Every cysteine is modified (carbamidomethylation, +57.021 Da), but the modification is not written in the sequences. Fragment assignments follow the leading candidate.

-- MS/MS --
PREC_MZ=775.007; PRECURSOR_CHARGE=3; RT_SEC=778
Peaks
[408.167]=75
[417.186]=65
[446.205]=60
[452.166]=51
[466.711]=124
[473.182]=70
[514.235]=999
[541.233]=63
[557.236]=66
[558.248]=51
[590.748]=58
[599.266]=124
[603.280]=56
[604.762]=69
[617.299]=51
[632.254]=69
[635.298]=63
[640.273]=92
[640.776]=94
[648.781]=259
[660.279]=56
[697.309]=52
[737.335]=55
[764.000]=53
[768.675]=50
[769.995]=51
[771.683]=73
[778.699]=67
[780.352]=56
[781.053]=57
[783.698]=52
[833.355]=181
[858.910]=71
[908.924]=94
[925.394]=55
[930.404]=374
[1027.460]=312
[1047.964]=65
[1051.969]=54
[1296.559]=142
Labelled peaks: 833.355 = y8, 417.186 = y8(2+), 930.404 = y9, 1027.460 = y10, 514.235 = y10(2+), 737.335 = y14(2+), 908.924 = y17(2+), 1296.559 = b12, 648.781 = b12(2+), 697.309 = b13(2+), 640.273 = b12-NH3(2+), 640.776 = b12-NH3(2+) isotope
Sequences that fit:
  SGSQM[+15.9949]TNKPN[+0.9840]YAPPPGAAHHDE 35%
  SGSQM[+15.9949]TN[+0.9840]KPNYAPPPGAAHHDE 15%
  none of these 50%
The fragments leave the site open.
Precursor neutral mass: 2321.999 Da

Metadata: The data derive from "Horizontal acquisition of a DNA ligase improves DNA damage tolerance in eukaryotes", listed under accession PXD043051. The sample under study is from Adineta vaga. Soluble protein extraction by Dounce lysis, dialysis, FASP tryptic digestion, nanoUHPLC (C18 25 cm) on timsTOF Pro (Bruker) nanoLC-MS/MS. Recorded for this sample: material: whole animal soluble protein extract. The enzyme used for digestion was trypsin. Mass spectrometer: timsTOF Pro.